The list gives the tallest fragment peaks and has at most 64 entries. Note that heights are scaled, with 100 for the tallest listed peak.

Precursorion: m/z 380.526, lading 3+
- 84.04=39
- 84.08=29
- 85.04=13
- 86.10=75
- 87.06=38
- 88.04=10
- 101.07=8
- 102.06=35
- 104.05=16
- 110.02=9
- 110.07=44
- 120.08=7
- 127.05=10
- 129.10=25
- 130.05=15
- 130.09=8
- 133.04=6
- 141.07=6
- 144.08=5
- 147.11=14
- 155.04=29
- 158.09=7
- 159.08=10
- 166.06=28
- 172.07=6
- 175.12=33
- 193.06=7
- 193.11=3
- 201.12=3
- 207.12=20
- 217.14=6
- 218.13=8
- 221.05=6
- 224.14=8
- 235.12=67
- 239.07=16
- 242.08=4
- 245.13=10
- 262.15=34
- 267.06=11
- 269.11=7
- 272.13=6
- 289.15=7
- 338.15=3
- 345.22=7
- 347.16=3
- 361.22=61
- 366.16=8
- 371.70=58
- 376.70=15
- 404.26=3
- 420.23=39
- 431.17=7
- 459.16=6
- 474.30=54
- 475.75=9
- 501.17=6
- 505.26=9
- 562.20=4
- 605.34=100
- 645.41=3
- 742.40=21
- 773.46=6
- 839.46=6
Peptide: NGEPHMIVSR
Probability: 0.99
Intensity explained: 70% | Backbone bonds with an ion: 8 of 9 | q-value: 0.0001 | Order not fixed by the main ion series: N1-G2
Ions assigned:
ion	m/z
y1	175.12
y2	262.15
y3	361.22
y4	474.30
y5	605.34
y6	742.40
y6^2+	371.70
y7	839.46
y7^2+	420.23
b2	172.07
y1-17	158.09
y2-17	245.13
y8-18^2+	475.75
b2-17	155.04
a1	87.06
a2	144.08
internal PH-28	207.12
internal PH	235.12
internal HM	269.11
internal PHM	366.16
immonium E-18	84.04
immonium L/I	86.10
immonium E	102.06
immonium M	104.05
immonium H	110.07

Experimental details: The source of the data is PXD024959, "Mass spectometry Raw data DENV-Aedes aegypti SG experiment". Organisms in this study: Aedes aegypti and Dengue virus. The peptides result from digestion with trypsin.